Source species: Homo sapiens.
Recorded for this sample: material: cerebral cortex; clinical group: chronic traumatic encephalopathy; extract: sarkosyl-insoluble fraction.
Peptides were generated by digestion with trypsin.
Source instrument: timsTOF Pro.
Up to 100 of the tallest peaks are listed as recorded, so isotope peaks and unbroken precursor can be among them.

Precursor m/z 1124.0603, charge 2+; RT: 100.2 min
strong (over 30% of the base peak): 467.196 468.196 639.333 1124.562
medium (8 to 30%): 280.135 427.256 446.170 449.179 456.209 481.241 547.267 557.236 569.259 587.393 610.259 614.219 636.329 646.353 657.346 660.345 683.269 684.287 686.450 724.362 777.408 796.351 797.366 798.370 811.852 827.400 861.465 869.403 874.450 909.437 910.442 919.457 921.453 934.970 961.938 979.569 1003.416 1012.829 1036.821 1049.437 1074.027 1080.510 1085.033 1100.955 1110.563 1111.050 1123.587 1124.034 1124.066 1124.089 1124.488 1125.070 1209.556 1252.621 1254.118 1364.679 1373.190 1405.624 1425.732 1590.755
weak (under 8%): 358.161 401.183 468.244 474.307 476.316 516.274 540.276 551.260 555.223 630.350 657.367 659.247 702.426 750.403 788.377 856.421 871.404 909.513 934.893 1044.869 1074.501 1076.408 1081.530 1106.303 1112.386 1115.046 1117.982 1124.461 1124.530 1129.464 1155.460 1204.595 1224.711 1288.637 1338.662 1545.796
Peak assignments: 467.196 -> y4; 683.269 -> y6 +SE; 796.351 -> y7 +I; 909.437 -> y8 +I; 1364.679 -> y12; 1590.755 -> y14 +PE; 358.161 -> b3 +VEE; 657.346 -> b6 +VSL; 1110.563 -> b10; 1338.662 -> b12 +DI; 639.333 -> b6-H2O; 1115.046 -> precursor-H2O^2; 468.244 -> LPEQ internal; 569.259 -> PEQVD internal; 468.196 -> y4 isotope; 910.442 -> y8 isotope
Peptide: VEEVSLPEQVDIIISEPMGY
P(correct): 0.90
Modified residues: none | Explained intensity: 29% | Bonds covered: 8 of 19 | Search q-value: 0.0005 | Protein match: Histone-arginine methyltransferase CARM1 (CARM1, Q86X55) | Location: 242-261 | Organism: Homo sapiens | Neutral mass: 2246.106 Da | Peptide ends: one end was not made by the enzyme | Order not fixed by the main ion series: V1-E3, V4-L6, P7-E8, Q9-V10, D11-I12, S15-E16, P17-Y20